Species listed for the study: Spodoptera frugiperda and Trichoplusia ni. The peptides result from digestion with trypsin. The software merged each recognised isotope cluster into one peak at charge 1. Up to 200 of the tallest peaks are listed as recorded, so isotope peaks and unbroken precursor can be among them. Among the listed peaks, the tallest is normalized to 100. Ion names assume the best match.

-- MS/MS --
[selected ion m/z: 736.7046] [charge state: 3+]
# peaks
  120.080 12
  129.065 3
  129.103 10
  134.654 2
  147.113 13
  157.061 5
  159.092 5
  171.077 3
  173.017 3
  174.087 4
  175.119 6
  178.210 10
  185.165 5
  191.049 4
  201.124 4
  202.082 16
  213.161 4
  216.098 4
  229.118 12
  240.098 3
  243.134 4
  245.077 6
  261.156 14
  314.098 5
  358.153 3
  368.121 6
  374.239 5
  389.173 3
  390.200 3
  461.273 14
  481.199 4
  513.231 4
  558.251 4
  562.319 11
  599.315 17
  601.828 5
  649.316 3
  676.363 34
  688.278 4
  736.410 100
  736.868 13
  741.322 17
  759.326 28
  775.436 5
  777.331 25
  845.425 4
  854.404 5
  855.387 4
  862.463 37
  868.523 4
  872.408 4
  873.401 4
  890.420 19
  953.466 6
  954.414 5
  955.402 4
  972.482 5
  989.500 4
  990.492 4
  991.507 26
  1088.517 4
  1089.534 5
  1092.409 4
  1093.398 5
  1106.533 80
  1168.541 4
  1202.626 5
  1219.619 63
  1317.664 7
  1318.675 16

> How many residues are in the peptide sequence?
Residues: 22.

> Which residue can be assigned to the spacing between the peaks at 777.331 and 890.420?
The residue mass of leucine or isoleucine (L/I) is 113.084, which matches the gap of 113.089.

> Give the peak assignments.
147.113  y1
261.156  y2
374.239  y3
461.273  y4
562.319  y5
676.363  y6
775.436  y7
862.463  y8
991.507  y9
1106.533  y10
1219.619  y11
1318.675  y12
202.082  b2
777.331  b9
890.420  b10
989.500  b11
129.103  y1-H2O
1088.517  y10-H2O
759.326  b9-H2O
872.408  b10-H2O
873.401  b10-NH3
174.087  a2
129.065  int(AG)
185.165  int(LV-CO)
201.124  int(SL)
213.161  int(LV)
216.098  int(NT)
229.118  int(ID)
245.077  int(DE)

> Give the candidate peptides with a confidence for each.
NSSTTSAGALVIDESVNTSLNK
Probability correct: 99%
Lower-ranked matches: none